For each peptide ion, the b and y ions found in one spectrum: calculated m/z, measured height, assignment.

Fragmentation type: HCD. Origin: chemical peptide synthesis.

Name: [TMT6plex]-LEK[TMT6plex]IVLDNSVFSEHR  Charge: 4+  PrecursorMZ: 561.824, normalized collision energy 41
```text
MZ: 156.593 | h: 2 | ion: y2++;
MZ: 175.119 | h: 60 | ion: y1+;
MZ: 264.630 | h: 3 | ion: y4++;
MZ: 312.178 | h: 42 | ion: y2+;
MZ: 338.164 | h: 6 | ion: y5++;
MZ: 343.254 | h: 8 | ion: b1+;
MZ: 415.281 | h: 36 | ion: b3++;
MZ: 441.220 | h: 7 | ion: y3+;
MZ: 471.823 | h: 73 | ion: b4++;
MZ: 521.357 | h: 81 | ion: b5++;
MZ: 528.253 | h: 39 | ion: y4+;
MZ: 577.899 | h: 29 | ion: b6++;
MZ: 635.413 | h: 100 | ion: b7++;
MZ: 675.321 | h: 78 | ion: y5+;
MZ: 692.434 | h: 47 | ion: b8++;
MZ: 735.950 | h: 16 | ion: b9++;
MZ: 774.389 | h: 8 | ion: y6+;
MZ: 829.555 | h: 1 | ion: b3+;
MZ: 861.421 | h: 3 | ion: y7+
```

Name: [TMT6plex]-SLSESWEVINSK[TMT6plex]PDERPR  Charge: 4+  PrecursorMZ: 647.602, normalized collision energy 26
```text
MZ: 279.161 | h: 100 | ion: y4++;
MZ: 664.368 | h: 40 | ion: y9++;
MZ: 720.910 | h: 40 | ion: y10++;
MZ: 733.393 | h: 20 | ion: b5+;
MZ: 770.444 | h: 20 | ion: y11++;
MZ: 1016.044 | h: 40 | ion: b14++
```

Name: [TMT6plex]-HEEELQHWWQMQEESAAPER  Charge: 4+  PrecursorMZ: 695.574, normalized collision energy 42
```text
MZ: 175.119 | h: 75 | ion: y1+;
MZ: 201.111 | h: 14 | ion: y3++;
MZ: 248.639 | h: 3 | ion: b2++;
MZ: 304.162 | h: 8 | ion: y2+;
MZ: 313.161 | h: 13 | ion: b3++;
MZ: 367.229 | h: 24 | ion: b1+;
MZ: 377.682 | h: 26 | ion: b4++;
MZ: 378.191 | h: 9 | ion: b7+++;
MZ: 401.214 | h: 72 | ion: y3+;
MZ: 434.224 | h: 16 | ion: b5++;
MZ: 440.217 | h: 3 | ion: b8+++;
MZ: 472.251 | h: 57 | ion: y4+;
MZ: 496.272 | h: 18 | ion: b2+;
MZ: 498.253 | h: 29 | ion: b6++;
MZ: 502.244 | h: 3 | ion: b9+++;
MZ: 543.289 | h: 43 | ion: y5+;
MZ: 566.783 | h: 100 | ion: b7++;
MZ: 625.314 | h: 14 | ion: b3+;
MZ: 630.321 | h: 83 | ion: y6+;
MZ: 638.285 | h: 4 | ion: y11++;
MZ: 659.823 | h: 42 | ion: b8++;
MZ: 752.862 | h: 36 | ion: b9++;
MZ: 754.357 | h: 37 | ion: b4+;
MZ: 759.363 | h: 34 | ion: y7+;
MZ: 816.891 | h: 16 | ion: b10++;
MZ: 867.441 | h: 29 | ion: b5+;
MZ: 882.412 | h: 3 | ion: b11++;
MZ: 888.406 | h: 25 | ion: y8+;
MZ: 995.500 | h: 89 | ion: b6+;
MZ: 1016.464 | h: 5 | ion: y9+;
MZ: 1132.558 | h: 14 | ion: b7+
```

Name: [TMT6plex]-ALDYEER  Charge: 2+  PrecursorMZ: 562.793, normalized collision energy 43
```text
MZ: 175.119 | h: 100 | ion: y1+;
MZ: 301.207 | h: 39 | ion: b1+;
MZ: 304.162 | h: 83 | ion: y2+;
MZ: 414.291 | h: 14 | ion: b2+;
MZ: 433.204 | h: 3 | ion: y3+;
MZ: 529.318 | h: 83 | ion: b3+;
MZ: 596.267 | h: 39 | ion: y4+;
MZ: 692.382 | h: 14 | ion: b4+;
MZ: 711.294 | h: 4 | ion: y5+;
MZ: 821.424 | h: 11 | ion: b5+;
MZ: 824.378 | h: 4 | ion: y6+
```

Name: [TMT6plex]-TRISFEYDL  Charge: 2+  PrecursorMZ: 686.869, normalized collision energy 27
```text
MZ: 132.102 | h: 1 | ion: y1+;
MZ: 247.129 | h: 5 | ion: y2+;
MZ: 410.192 | h: 2 | ion: y3+;
MZ: 417.755 | h: 1 | ion: b5++;
MZ: 482.277 | h: 15 | ion: b6++;
MZ: 563.808 | h: 12 | ion: b7++;
MZ: 621.322 | h: 100 | ion: b8++;
MZ: 963.546 | h: 4 | ion: b6+;
MZ: 1126.609 | h: 3 | ion: b7+;
MZ: 1241.636 | h: 1 | ion: b8+
```

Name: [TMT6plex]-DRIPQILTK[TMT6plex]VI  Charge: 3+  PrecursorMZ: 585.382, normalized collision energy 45
```text
MZ: 132.102 | h: 6 | ion: y1+;
MZ: 231.170 | h: 13 | ion: y2+;
MZ: 251.153 | h: 87 | ion: b2++;
MZ: 307.695 | h: 4 | ion: b3++;
MZ: 345.197 | h: 28 | ion: b1+;
MZ: 356.221 | h: 16 | ion: b4++;
MZ: 420.250 | h: 100 | ion: b5++;
MZ: 476.793 | h: 39 | ion: b6++;
MZ: 501.298 | h: 34 | ion: b2+;
MZ: 533.335 | h: 34 | ion: b7++;
MZ: 583.858 | h: 15 | ion: b8++;
MZ: 588.428 | h: 30 | ion: y3+;
MZ: 614.382 | h: 9 | ion: b3+;
MZ: 689.476 | h: 76 | ion: y4+;
MZ: 705.474 | h: 13 | ion: y10++;
MZ: 711.435 | h: 10 | ion: b4+;
MZ: 802.560 | h: 40 | ion: y5+;
MZ: 839.494 | h: 25 | ion: b5+;
MZ: 915.644 | h: 9 | ion: y6+;
MZ: 952.578 | h: 15 | ion: b6+;
MZ: 1065.662 | h: 7 | ion: b7+;
MZ: 1140.755 | h: 15 | ion: y8+;
MZ: 1166.709 | h: 15 | ion: b8+
```

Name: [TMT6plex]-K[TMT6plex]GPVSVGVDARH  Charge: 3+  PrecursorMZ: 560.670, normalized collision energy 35
```text
MZ: 156.077 | h: 10 | ion: y1+;
MZ: 294.218 | h: 4 | ion: b1++;
MZ: 322.728 | h: 4 | ion: b2++;
MZ: 371.255 | h: 2 | ion: b3++;
MZ: 383.215 | h: 52 | ion: y3+;
MZ: 420.789 | h: 11 | ion: b4++;
MZ: 464.305 | h: 17 | ion: b5++;
MZ: 513.839 | h: 8 | ion: b6++;
MZ: 542.350 | h: 13 | ion: b7++;
MZ: 587.428 | h: 2 | ion: b1+;
MZ: 591.884 | h: 7 | ion: b8++;
MZ: 649.398 | h: 100 | ion: b9++;
MZ: 654.332 | h: 6 | ion: y6+;
MZ: 684.916 | h: 5 | ion: b10++;
MZ: 753.400 | h: 3 | ion: y7+;
MZ: 840.432 | h: 4 | ion: y8+;
MZ: 1093.575 | h: 2 | ion: y11+
```

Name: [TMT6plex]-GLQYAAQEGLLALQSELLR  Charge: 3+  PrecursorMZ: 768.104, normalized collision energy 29
```text
MZ: 175.119 | h: 16 | ion: y1+;
MZ: 288.203 | h: 12 | ion: y2+;
MZ: 400.276 | h: 2 | ion: b2+;
MZ: 401.287 | h: 13 | ion: y3+;
MZ: 429.756 | h: 2 | ion: y7++;
MZ: 528.334 | h: 19 | ion: b3+;
MZ: 530.330 | h: 12 | ion: y4+;
MZ: 617.362 | h: 38 | ion: y5+;
MZ: 691.398 | h: 28 | ion: b4+;
MZ: 735.420 | h: 2 | ion: y13++;
MZ: 745.420 | h: 52 | ion: y6+;
MZ: 833.472 | h: 57 | ion: b6+;
MZ: 858.504 | h: 68 | ion: y7+;
MZ: 929.541 | h: 100 | ion: y8+;
MZ: 961.530 | h: 23 | ion: b7+;
MZ: 1042.625 | h: 55 | ion: y9+;
MZ: 1090.573 | h: 11 | ion: b8+;
MZ: 1147.594 | h: 47 | ion: b9+;
MZ: 1155.710 | h: 8 | ion: y10+;
MZ: 1212.731 | h: 32 | ion: y11+;
MZ: 1260.679 | h: 25 | ion: b10+;
MZ: 1341.774 | h: 13 | ion: y12+;
MZ: 1373.763 | h: 5 | ion: b11+;
MZ: 1444.800 | h: 7 | ion: b12+;
MZ: 1469.832 | h: 4 | ion: y13+;
MZ: 1540.869 | h: 2 | ion: y14+;
MZ: 1557.884 | h: 3 | ion: b13+
```

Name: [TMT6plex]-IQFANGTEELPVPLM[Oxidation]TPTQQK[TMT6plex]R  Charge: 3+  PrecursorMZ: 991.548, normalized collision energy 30
```text
MZ: 175.119 | h: 9 | ion: y1+;
MZ: 343.254 | h: 22 | ion: b1+;
MZ: 394.751 | h: 4 | ion: y4++;
MZ: 471.313 | h: 19 | ion: b2+;
MZ: 493.801 | h: 16 | ion: y6++;
MZ: 544.325 | h: 6 | ion: y7++;
MZ: 617.842 | h: 4 | ion: y8++;
MZ: 618.381 | h: 19 | ion: b3+;
MZ: 660.435 | h: 2 | ion: y3+;
MZ: 689.418 | h: 22 | ion: b4+;
MZ: 722.911 | h: 100 | ion: y10++;
MZ: 788.494 | h: 2 | ion: y4+;
MZ: 803.461 | h: 21 | ion: b5+;
MZ: 820.971 | h: 46 | ion: y12++;
MZ: 860.483 | h: 11 | ion: b6+;
MZ: 877.513 | h: 14 | ion: y13++;
MZ: 942.035 | h: 5 | ion: y14++;
MZ: 961.530 | h: 19 | ion: b7+;
MZ: 1006.556 | h: 2 | ion: y15++;
MZ: 1057.080 | h: 4 | ion: y16++;
MZ: 1085.591 | h: 6 | ion: y17++;
MZ: 1087.642 | h: 12 | ion: y7+;
MZ: 1090.573 | h: 21 | ion: b8+;
MZ: 1142.612 | h: 9 | ion: y18++;
MZ: 1178.131 | h: 7 | ion: y19++;
MZ: 1219.616 | h: 69 | ion: b9+;
MZ: 1234.677 | h: 6 | ion: y8+;
MZ: 1251.665 | h: 7 | ion: y20++;
MZ: 1315.694 | h: 14 | ion: y21++;
MZ: 1332.700 | h: 71 | ion: b10+;
MZ: 1347.762 | h: 5 | ion: y9+;
MZ: 1399.762 | h: 5 | ion: b21++;
MZ: 1429.752 | h: 5 | ion: b11+;
MZ: 1444.814 | h: 47 | ion: y10+;
MZ: 1528.821 | h: 32 | ion: b12+;
MZ: 1543.883 | h: 4 | ion: y11+;
MZ: 1640.936 | h: 18 | ion: y12+
```

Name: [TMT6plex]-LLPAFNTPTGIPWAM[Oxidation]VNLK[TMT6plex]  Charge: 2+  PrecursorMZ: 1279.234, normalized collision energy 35
```text
MZ: 343.254 | h: 67 | ion: b1+;
MZ: 376.276 | h: 24 | ion: y1+;
MZ: 456.338 | h: 100 | ion: b2+;
MZ: 489.360 | h: 13 | ion: y2+;
MZ: 553.391 | h: 4 | ion: b3+;
MZ: 603.403 | h: 20 | ion: y3+;
MZ: 624.428 | h: 19 | ion: b4+;
MZ: 702.471 | h: 11 | ion: y4+;
MZ: 771.497 | h: 16 | ion: b5+;
MZ: 849.507 | h: 5 | ion: y5+;
MZ: 885.540 | h: 22 | ion: b6+;
MZ: 920.544 | h: 5 | ion: y6+;
MZ: 986.587 | h: 32 | ion: b7+;
MZ: 1051.569 | h: 2 | ion: y17++;
MZ: 1106.623 | h: 2 | ion: y7+;
MZ: 1184.688 | h: 4 | ion: b9+;
MZ: 1203.676 | h: 38 | ion: y8+;
MZ: 1241.709 | h: 16 | ion: b10+;
MZ: 1316.760 | h: 1 | ion: y9+;
MZ: 1354.793 | h: 35 | ion: b11+;
MZ: 1373.781 | h: 3 | ion: y10+;
MZ: 1571.882 | h: 11 | ion: y12+;
MZ: 1637.925 | h: 2 | ion: b13+;
MZ: 1672.929 | h: 2 | ion: y13+;
MZ: 1708.962 | h: 2 | ion: b14+;
MZ: 1786.972 | h: 1 | ion: y14+
```

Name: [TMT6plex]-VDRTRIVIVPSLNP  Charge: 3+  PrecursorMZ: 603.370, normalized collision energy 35
```text
MZ: 116.071 | h: 100 | ion: y1+;
MZ: 230.114 | h: 15 | ion: y2+;
MZ: 329.239 | h: 1 | ion: b1+;
MZ: 429.261 | h: 3 | ion: b5++;
MZ: 444.266 | h: 12 | ion: b2+;
MZ: 535.338 | h: 6 | ion: b7++;
MZ: 591.880 | h: 29 | ion: b8++;
MZ: 641.414 | h: 60 | ion: b9++;
MZ: 689.940 | h: 5 | ion: b10++;
MZ: 733.456 | h: 96 | ion: b11++;
MZ: 789.998 | h: 46 | ion: b12++;
MZ: 838.503 | h: 20 | ion: y8+;
MZ: 847.020 | h: 62 | ion: b13++
```

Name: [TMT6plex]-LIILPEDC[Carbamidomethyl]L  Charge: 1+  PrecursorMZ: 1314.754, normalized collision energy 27
```text
MZ: 343.254 | h: 10 | ion: b1+;
MZ: 456.338 | h: 20 | ion: b2+;
MZ: 569.422 | h: 45 | ion: b3+;
MZ: 633.255 | h: 15 | ion: y5+;
MZ: 682.506 | h: 100 | ion: b4+;
MZ: 746.339 | h: 6 | ion: y6+;
MZ: 859.423 | h: 1 | ion: y7+;
MZ: 908.602 | h: 5 | ion: b6+;
MZ: 1023.629 | h: 17 | ion: b7+
```

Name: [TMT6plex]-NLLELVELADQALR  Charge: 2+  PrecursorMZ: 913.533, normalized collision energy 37
```text
MZ: 175.119 | h: 43 | ion: y1+;
MZ: 288.203 | h: 4 | ion: y2+;
MZ: 344.213 | h: 68 | ion: b1+;
MZ: 359.240 | h: 7 | ion: y3+;
MZ: 457.297 | h: 58 | ion: b2+;
MZ: 487.299 | h: 100 | ion: y4+;
MZ: 570.381 | h: 39 | ion: b3+;
MZ: 602.326 | h: 7 | ion: y5+;
MZ: 673.363 | h: 8 | ion: y6+;
MZ: 699.424 | h: 60 | ion: b4+;
MZ: 786.447 | h: 19 | ion: y7+;
MZ: 812.508 | h: 40 | ion: b5+;
MZ: 911.576 | h: 23 | ion: b6+;
MZ: 915.489 | h: 15 | ion: y8+;
MZ: 1014.558 | h: 16 | ion: y9+;
MZ: 1040.619 | h: 27 | ion: b7+;
MZ: 1127.642 | h: 20 | ion: y10+;
MZ: 1153.703 | h: 8 | ion: b8+;
MZ: 1224.740 | h: 4 | ion: b9+;
MZ: 1256.684 | h: 21 | ion: y11+;
MZ: 1339.767 | h: 10 | ion: b10+;
MZ: 1369.769 | h: 19 | ion: y12+;
MZ: 1467.826 | h: 2 | ion: b11+;
MZ: 1482.853 | h: 10 | ion: y13+;
MZ: 1538.863 | h: 1 | ion: b12+;
MZ: 1651.947 | h: 3 | ion: b13+
```